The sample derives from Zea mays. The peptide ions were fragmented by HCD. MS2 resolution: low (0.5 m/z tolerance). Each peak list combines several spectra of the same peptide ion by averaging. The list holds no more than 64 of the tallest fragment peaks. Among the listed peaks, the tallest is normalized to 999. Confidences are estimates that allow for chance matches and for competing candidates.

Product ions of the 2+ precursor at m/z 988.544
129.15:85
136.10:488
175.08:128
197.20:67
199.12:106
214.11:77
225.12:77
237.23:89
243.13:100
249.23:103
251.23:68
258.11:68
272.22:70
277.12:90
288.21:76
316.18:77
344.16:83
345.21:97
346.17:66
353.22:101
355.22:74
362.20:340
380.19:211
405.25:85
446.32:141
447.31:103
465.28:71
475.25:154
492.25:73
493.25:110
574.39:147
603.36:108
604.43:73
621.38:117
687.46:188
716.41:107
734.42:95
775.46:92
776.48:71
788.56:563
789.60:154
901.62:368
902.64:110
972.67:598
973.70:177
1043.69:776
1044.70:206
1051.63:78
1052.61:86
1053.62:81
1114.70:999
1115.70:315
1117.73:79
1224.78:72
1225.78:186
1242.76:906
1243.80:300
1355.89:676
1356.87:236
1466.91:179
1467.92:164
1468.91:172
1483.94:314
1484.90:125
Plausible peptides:
- ESYLQLQAAAITLQTGLR - 0.99
Modified residues: none
Calculated mass: 1975.0738 Da
Assignments: y1 (175.08), y2 (288.21), y3 (345.21), y4 (446.32), y5 (574.39), y6 (687.46), y7 (788.56), y8 (901.62), y9 (972.67), y10 (1043.69), y11 (1114.70), y12 (1242.76), y13 (1355.89), y14 (1483.94), b3 (380.19), b4 (493.25), b5 (621.38), b6 (734.42), y12-H2O (1224.78), y12-NH3 (1225.78), y14-NH3 (1466.91), b2-H2O (199.12), b3-H2O (362.20), b4-H2O (475.25), b5-H2O (603.36), b6-H2O (716.41), a4 (465.28), imm. Y (136.10), y7 iso1 (789.60), y8 iso1 (902.64), y9 iso1 (973.70), y10 iso1 (1044.70), y11 iso1 (1115.70), y12 iso1 (1243.80), y13 iso1 (1356.87), y14-NH3 iso1 (1467.92), y14 iso1 (1484.90)